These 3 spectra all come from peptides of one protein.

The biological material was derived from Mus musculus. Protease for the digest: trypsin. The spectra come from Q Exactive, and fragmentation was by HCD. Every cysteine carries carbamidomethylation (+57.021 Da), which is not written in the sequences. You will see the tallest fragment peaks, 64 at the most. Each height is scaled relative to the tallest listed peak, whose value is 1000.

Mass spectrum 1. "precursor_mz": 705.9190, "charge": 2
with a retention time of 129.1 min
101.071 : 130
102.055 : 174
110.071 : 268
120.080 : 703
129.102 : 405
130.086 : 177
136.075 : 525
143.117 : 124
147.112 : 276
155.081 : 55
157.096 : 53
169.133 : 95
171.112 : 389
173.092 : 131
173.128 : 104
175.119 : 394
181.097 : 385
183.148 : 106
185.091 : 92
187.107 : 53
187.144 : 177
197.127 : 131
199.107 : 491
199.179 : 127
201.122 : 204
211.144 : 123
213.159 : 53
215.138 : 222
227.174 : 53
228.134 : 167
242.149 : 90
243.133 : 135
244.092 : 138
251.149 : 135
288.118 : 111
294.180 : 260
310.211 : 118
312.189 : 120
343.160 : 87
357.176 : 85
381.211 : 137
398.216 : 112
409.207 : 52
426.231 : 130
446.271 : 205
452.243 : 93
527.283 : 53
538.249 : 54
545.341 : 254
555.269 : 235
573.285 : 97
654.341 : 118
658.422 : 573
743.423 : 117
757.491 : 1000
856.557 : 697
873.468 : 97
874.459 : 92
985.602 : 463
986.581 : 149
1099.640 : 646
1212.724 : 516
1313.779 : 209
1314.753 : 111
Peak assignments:
m/z 175.12: y1+
m/z 446.27: y4+
m/z 545.34: y5+
m/z 658.42: y6+
m/z 757.49: y7+
m/z 856.56: y8+
m/z 985.60: y9+
m/z 1099.64: y10+
m/z 1212.72: y11+
m/z 1313.78: y12+
m/z 199.11: b2+
m/z 312.19: b3+
m/z 426.23: b4+
m/z 555.27: b5+
m/z 654.34: b6+
m/z 181.10: b2-H2O+
m/z 294.18: b3-H2O+
m/z 409.21: b4-NH3+
m/z 538.25: b5-NH3+
m/z 171.11: a2+
m/z 527.28: a5+
m/z 187.11: VS internal
m/z 187.14: TL-CO internal
m/z 197.13: TL-H2O internal
m/z 213.16: VI internal
m/z 215.14: TL internal
m/z 228.13: LN internal
m/z 244.09: NE internal
m/z 343.16: NEV internal
m/z 357.18: LNE internal
m/z 102.06: immonium E
Best candidate: PTLNEVVIVSAIR - 99%

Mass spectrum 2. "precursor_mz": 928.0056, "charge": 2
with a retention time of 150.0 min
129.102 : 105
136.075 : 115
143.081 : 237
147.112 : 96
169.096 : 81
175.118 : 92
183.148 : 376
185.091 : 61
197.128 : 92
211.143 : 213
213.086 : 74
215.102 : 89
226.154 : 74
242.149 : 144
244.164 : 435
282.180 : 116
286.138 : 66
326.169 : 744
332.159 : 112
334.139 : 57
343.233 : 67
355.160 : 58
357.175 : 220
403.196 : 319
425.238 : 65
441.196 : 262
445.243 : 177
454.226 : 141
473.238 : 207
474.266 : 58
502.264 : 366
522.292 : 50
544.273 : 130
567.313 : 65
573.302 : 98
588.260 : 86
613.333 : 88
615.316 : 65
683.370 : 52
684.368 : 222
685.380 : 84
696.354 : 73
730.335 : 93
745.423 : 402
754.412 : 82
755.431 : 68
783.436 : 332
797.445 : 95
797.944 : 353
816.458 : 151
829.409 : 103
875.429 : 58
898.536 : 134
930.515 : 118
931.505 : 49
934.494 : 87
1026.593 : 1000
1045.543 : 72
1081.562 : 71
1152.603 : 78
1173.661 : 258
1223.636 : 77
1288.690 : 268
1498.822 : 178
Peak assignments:
m/z 147.11: y1+
m/z 244.16: y2+
m/z 343.23: y3+
m/z 745.42: y7+
m/z 816.46: y8+
m/z 1026.59: y10+
m/z 1173.66: y11+
m/z 1288.69: y12+
m/z 1498.82: y14+
m/z 143.08: b2+
m/z 242.15: b3+
m/z 357.18: b4+
m/z 454.23: b5+
m/z 567.31: b6+
m/z 829.41: b8+
m/z 129.10: y1-H2O+
m/z 226.15: y2-H2O+
m/z 282.18: PLA internal
m/z 286.14: AVD internal
m/z 326.17: DPI internal
m/z 332.16: PAY internal
m/z 403.20: APAY internal
m/z 425.24: VDPI internal
m/z 441.20: DPID internal
m/z 473.24: PIDF internal
m/z 502.26: PAYAV internal
m/z 613.33: PLAPAY internal
m/z 683.37: PIDFPL internal
m/z 136.08: immonium Y
Best candidate: AAVDPIDFPLAPAYAVPK - 99%

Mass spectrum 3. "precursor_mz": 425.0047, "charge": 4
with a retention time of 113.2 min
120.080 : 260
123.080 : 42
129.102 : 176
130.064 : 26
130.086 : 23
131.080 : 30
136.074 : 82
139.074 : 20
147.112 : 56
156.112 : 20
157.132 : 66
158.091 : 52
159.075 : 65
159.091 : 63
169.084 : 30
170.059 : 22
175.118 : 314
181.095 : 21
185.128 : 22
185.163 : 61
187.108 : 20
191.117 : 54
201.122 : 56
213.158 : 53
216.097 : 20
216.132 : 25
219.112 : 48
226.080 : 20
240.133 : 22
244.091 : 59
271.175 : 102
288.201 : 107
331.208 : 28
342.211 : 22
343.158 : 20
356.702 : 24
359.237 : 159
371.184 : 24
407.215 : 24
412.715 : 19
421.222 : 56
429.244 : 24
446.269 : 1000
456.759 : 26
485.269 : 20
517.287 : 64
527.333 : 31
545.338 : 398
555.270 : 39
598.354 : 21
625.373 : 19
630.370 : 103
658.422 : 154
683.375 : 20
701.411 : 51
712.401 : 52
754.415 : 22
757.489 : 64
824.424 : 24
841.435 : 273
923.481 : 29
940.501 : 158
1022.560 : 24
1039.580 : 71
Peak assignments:
m/z 175.12: y1+
m/z 288.20: y2+
m/z 359.24: y3+
m/z 446.27: y4+
m/z 545.34: y5+
m/z 658.42: y6+
m/z 757.49: y7+
m/z 159.08: b2+
m/z 485.27: b5+
m/z 598.35: b6+
m/z 712.40: b7+
m/z 356.70: b7++
m/z 841.44: b8+
m/z 421.22: b8++
m/z 940.50: b9+
m/z 1039.58: b10+
m/z 158.09: y1-NH3+
m/z 271.18: y2-NH3+
m/z 342.21: y3-NH3+
m/z 429.24: y4-NH3+
m/z 527.33: y5-H2O+
m/z 923.48: b9-NH3+
m/z 131.08: a2+
m/z 157.13: AI-CO internal
m/z 185.13: AI internal
m/z 185.16: VI-CO internal
m/z 187.11: VS internal
m/z 213.16: VI internal
m/z 216.10: NE-CO internal
m/z 216.13: SK internal
m/z 226.08: NE-H2O internal
m/z 244.09: NE internal
m/z 343.16: NEV internal
Best candidate: ASKPTLNEVVIVSAIR - 99%

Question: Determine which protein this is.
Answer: Acetyl-CoA acetyltransferase, mitochondrial (Acat1, Q8QZT1).

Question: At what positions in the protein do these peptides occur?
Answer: ASKPTLNEVVIVSAIR (31-46), PTLNEVVIVSAIR (34-46), AAVDPIDFPLAPAYAVPK (315-332).

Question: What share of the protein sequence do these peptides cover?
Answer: Sequence coverage is 8% (34 of 424 residues).